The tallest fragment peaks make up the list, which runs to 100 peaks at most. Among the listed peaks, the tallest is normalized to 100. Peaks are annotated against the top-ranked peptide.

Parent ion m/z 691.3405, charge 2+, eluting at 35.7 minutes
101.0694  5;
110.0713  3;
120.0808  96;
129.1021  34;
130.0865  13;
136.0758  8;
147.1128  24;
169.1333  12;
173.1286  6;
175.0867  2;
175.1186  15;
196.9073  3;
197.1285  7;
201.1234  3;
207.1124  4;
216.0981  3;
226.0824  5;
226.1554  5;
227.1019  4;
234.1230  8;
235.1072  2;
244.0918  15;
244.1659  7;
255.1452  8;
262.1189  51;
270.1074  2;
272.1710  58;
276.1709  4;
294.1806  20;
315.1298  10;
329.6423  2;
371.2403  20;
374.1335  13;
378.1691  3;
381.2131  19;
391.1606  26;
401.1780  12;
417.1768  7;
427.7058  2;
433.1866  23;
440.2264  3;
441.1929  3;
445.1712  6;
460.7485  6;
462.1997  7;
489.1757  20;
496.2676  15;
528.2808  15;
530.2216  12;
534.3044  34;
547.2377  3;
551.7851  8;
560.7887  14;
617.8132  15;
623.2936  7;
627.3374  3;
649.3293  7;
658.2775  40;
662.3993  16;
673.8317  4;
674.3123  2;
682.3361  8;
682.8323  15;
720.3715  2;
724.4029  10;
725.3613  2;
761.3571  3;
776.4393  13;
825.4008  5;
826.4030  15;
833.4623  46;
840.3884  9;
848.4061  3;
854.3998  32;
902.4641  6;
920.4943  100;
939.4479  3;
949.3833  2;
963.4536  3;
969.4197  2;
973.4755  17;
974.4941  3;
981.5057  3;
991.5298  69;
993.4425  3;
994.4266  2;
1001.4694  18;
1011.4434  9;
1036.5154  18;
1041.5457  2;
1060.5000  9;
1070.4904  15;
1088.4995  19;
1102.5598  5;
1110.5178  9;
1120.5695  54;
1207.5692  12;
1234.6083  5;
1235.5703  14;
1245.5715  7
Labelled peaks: 120.0808 -> imm F | 658.2775 -> b(5) | 129.1021 -> y(1)-H2O | 854.3998 -> b(7) | 147.1128 -> y(1) | 294.1806 -> y(2) | 1088.4995 -> b(9) | 381.2131 -> y(3) | 1001.4694 -> b(8) | 973.4755 -> a(8) | 682.8323 -> prec-NH3 2+ | 826.4030 -> a(7) | 1070.4904 -> b(9)-H2O | 528.2808 -> y(4) | 1235.5703 -> b(10) | 130.0865 -> y(1)-NH3 | 401.1780 -> b(3) | 1207.5692 -> y(10)-H2O | 530.2216 -> b(4) | 724.4029 -> y(6) | 1060.5000 -> a(9) | 682.3361 -> prec-H2O 2+ | 101.0694 -> imm Q | 276.1709 -> y(2)-H2O | 981.5057 -> y(8) | 378.1691 -> b(6) 2+ | 427.7058 -> b(7) 2+ | 329.6423 -> b(5) 2+
Candidate: REDEQPVFSFK - 99%
Calculated mass: 1380.6674 Da
Mass error: -0.7 ppm
From protein: Threonine dehydratase (SMACR_07383, A0A8S8ZL54)
Observed mass: 1380.666 Da
Residues whose order the peaks leave open: R1-D3

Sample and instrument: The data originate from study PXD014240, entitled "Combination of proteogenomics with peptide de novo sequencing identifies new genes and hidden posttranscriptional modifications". Material from Sordaria macrospora was analysed. Recorded for this sample: strain: R19027 (wild type); genotype: wild type; genome: PRJNA391581; material: mycelium; time: 7 days; medium: BMM liquid medium; method: trypsin digestion, pH 8. The sample was digested using trypsin.